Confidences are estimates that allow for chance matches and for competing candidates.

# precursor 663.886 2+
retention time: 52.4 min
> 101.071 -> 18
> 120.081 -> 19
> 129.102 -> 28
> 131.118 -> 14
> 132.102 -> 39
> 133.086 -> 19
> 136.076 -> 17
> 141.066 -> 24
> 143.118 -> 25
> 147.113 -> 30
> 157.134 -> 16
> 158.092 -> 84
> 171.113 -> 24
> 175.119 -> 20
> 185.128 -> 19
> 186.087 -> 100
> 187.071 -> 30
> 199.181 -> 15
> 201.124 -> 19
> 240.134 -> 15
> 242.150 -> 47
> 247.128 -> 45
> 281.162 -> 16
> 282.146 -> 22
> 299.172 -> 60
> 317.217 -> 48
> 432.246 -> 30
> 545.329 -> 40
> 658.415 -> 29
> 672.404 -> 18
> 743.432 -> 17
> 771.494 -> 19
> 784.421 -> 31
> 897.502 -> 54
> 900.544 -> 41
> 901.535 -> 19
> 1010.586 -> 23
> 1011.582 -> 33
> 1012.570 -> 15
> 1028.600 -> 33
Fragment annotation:
m/z 147.113: y1
m/z 317.217: y3
m/z 432.246: y4
m/z 545.329: y5
m/z 658.415: y6
m/z 771.494: y7
m/z 900.544: y8
m/z 1028.600: y9
m/z 186.087: b2
m/z 299.172: b3
m/z 129.102: y1-H2O
m/z 1010.586: y9-H2O
m/z 1011.582: y9-NH3
m/z 281.162: b3-H2O
m/z 282.146: b3-NH3
m/z 158.092: a2
m/z 143.118: int GI-CO
m/z 157.134: int AL-CO
m/z 171.113: int GI
m/z 185.128: int AL
m/z 242.150: int LQ
m/z 101.071: immonium Q
Suggested sequence: NALQELIIDGIK
Conf.: low, 50%
Alternative assignments: NALQELILDGIK (low, 50%)
I/L variants: identical fragment masses.
Neutral mass: 1325.757 Da

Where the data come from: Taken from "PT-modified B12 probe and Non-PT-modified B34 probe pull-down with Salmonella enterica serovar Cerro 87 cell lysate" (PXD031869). The biological material was derived from Salmonella enterica subsp. enterica serovar Cerro. Recorded for this sample: strain: Cerro 87; material: cell lysate pull-down; medium: LB; treatment: PT-modified DNA probe B12 pull-down. The sample was digested using trypsin. Mass spectrometer: Q Exactive.